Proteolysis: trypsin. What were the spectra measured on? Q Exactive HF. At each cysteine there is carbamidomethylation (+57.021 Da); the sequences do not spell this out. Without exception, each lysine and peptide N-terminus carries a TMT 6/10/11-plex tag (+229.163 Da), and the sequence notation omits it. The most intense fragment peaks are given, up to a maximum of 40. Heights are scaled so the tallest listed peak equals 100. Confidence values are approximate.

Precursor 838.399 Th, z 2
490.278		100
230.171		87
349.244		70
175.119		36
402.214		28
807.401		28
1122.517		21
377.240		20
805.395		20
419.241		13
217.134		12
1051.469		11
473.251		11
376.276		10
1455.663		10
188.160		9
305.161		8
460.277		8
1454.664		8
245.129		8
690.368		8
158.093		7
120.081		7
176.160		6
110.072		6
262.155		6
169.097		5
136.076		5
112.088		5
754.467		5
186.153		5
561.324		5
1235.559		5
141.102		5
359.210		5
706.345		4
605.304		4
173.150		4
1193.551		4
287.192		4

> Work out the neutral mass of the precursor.
It comes to 1674.783 Da, via (m/z − 1.00728) × 2.

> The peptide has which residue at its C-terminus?
It is arginine (R).

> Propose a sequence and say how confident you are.
FM[Oxidation]TEDTTDAPFR
Estimated confidence: 99%

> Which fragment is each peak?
{"175.119": "y1", "419.241": "y3", "490.278": "y4", "605.304": "y5", "807.401": "y7", "1051.469": "y9", "377.240": "b1", "158.093": "y1-NH3", "305.161": "y2-NH3", "402.214": "y3-NH3", "473.251": "y4-NH3", "1235.559": "y11-CH4SO", "460.277": "b2-CH4SO", "561.324": "b3-CH4SO", "690.368": "b4-CH4SO", "805.395": "b5-CH4SO", "1122.517": "b8-CH4SO", "1193.551": "b9-CH4SO", "349.244": "a1", "141.102": "int(AP-CO)", "169.097": "int(AP)", "217.134": "int(PF-CO)", "245.129": "int(PF)", "112.088": "imm. R-NH3", "120.081": "imm. F", "230.171": "cleaved tag"}

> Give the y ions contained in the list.
y1, y3, y4, y5, y7 and y9.